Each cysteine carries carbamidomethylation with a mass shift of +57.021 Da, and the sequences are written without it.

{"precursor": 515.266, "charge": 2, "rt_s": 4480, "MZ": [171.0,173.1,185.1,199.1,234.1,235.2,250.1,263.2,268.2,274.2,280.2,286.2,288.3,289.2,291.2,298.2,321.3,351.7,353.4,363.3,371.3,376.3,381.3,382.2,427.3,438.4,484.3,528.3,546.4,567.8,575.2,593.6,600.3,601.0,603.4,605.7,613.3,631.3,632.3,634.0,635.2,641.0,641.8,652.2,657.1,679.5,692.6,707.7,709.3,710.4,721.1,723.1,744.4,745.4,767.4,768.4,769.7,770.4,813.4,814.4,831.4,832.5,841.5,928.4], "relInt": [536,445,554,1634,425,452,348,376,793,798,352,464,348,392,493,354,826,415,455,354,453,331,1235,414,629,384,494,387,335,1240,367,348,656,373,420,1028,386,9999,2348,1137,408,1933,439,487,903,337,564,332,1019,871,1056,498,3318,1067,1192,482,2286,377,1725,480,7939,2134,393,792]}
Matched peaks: y2 234.1, y3 321.3, y4 484.3, y5 631.3, y6 744.4, y7 831.4, y8 928.4, b2 199.1, b3 286.2, b5 546.4, b6 709.3, y5-H2O 613.3, y7-H2O 813.4, b3-H2O 268.2, b4-H2O 381.3, b5-H2O 528.3, a2 171.0, a4 371.3, b4-H2O M+1 382.2, y5 M+1 632.3, y6 M+1 745.4, y7 M+1 832.5
Rank 1: TPSIFYSSK (confident)
Chemical formula: C48H72N10O15
Calculated monoisotopic mass: 1028.5179 Da
Explained intensity: 60%
Cleavages seen: 7 of 8
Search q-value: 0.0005
Taxon: Bdellovibrio bacteriovorus
Measured neutral mass: 1028.517 Da
Residues whose order the peaks leave open: S8-K9

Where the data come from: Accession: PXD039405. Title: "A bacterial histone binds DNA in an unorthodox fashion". Sample conditions: organism: Bdellovibrio bacteriovorus; material: cells; extract: sucrose gradient top fraction (soluble cytosolic proteins); method: LTQ Orbitrap Velos, CID, 120 min stepped gradient. Digestion protease: trypsin. Fragmentation was done with CID. MS2 resolution: low (0.5 m/z tolerance).